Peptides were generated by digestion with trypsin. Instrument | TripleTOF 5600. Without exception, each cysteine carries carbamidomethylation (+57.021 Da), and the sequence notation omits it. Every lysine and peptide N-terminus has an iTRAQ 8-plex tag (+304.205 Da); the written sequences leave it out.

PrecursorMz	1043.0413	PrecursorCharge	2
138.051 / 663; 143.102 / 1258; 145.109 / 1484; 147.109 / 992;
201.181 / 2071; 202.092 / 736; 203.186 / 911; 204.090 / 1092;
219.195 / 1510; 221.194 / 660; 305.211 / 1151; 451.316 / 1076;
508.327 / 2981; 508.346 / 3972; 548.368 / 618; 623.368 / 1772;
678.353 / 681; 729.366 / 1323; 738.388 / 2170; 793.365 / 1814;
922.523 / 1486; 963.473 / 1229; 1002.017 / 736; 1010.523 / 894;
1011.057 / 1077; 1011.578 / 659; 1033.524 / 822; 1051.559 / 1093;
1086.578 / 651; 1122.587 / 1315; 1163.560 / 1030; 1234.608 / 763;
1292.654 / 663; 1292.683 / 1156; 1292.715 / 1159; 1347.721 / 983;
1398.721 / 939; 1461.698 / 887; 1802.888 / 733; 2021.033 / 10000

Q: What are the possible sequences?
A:
* PM(ox)EDGLAEAIDDGK [85%]
* P(ox)MEDGLAEAIDDGK [10%]
These differ only in where the modification sits.

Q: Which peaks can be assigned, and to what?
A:
- cleaved tag, 305.211
- y1, 451.316
- y2, 508.346
- y3, 623.368
- b3, 678.353
- y4, 738.388
- b4, 793.365
- y6, 922.523
- b6, 963.473
- y7, 1051.559
- y8, 1122.587
- b8, 1163.560
- b9, 1234.608
- y10, 1292.715

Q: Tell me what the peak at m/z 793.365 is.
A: The peak at m/z 793.365 comes from b4, that is, the first 4 residues (PMED), charge 1+.